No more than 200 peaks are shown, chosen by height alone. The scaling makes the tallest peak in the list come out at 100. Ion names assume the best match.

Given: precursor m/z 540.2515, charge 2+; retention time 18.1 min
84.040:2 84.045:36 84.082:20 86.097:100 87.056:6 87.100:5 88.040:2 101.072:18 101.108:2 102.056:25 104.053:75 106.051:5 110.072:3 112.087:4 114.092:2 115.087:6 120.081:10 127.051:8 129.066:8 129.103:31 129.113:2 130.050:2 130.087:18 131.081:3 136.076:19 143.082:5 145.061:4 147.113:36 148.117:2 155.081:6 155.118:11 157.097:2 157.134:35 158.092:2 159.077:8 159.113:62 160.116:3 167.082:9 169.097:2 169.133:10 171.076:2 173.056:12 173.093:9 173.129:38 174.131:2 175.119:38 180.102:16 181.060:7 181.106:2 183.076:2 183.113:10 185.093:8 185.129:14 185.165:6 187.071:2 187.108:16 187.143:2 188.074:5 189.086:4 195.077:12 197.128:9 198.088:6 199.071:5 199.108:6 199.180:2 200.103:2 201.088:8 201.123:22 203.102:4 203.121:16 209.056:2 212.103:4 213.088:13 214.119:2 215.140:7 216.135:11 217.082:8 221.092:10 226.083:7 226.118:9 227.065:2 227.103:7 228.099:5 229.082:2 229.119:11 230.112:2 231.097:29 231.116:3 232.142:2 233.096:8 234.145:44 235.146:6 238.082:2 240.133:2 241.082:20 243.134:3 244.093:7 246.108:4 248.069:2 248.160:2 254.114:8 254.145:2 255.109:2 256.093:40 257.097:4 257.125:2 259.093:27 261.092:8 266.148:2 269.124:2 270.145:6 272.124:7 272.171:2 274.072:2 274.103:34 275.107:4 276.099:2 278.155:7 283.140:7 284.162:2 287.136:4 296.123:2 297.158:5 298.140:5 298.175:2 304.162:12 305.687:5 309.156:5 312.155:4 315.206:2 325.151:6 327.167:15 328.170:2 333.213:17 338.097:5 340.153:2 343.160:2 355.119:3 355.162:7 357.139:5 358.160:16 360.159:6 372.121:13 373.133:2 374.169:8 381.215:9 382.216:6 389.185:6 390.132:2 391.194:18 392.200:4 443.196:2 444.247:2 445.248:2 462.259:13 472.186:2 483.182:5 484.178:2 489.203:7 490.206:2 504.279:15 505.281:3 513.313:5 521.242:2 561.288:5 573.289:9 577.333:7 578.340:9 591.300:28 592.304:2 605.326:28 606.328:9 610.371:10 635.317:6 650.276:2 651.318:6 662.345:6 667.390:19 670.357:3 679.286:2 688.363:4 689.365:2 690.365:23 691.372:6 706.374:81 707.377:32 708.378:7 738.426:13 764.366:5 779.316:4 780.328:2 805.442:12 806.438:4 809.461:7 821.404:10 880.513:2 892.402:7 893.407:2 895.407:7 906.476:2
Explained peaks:
y_1	147.11
y_2	234.15
y_3	333.21
y_4	462.26
y_5	591.30
y_6	690.37
y_7	821.40
b_2	259.09
b_3	390.13
b_4	489.20
y_1-H2O	129.10
y_1-NH3	130.09
y_2-H2O	216.14
y_3-H2O	315.21
y_4-H2O	444.25
y_5-H2O	573.29
b_2-H2O	241.08
b_3-H2O	372.12
a_1	102.06
a_2	231.10
internal VEE-H2O	340.15
internal VEE	358.16
internal EMV	360.16
imm. E-H2O	84.05
imm. K-NH3	84.08
imm. K	101.11
imm. M	104.05
y_1 iso1	148.12
y_2 iso1	235.15
b_4 iso1	490.21
y_5 iso1	592.30
y_6 iso1	691.37
Sequences that fit:
1. EEMVEEVSK, probability 99%
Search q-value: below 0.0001
Measured neutral mass: 1078.488 Da
Probably mixed in: GDTVTTLSER (2+), giving b_2 173.06, y_1 175.12, b_3 274.10, y_2 304.16, y_3 391.19, y_4 504.28, y_5 605.33, y_6 706.37, y_7 805.44

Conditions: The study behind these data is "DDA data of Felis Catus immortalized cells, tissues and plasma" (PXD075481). Species sampled: Felis catus. The sample: material: brain tissue; health: healthy. Enzyme: trypsin. Fragmentation: HCD; instrument: Q Exactive HF.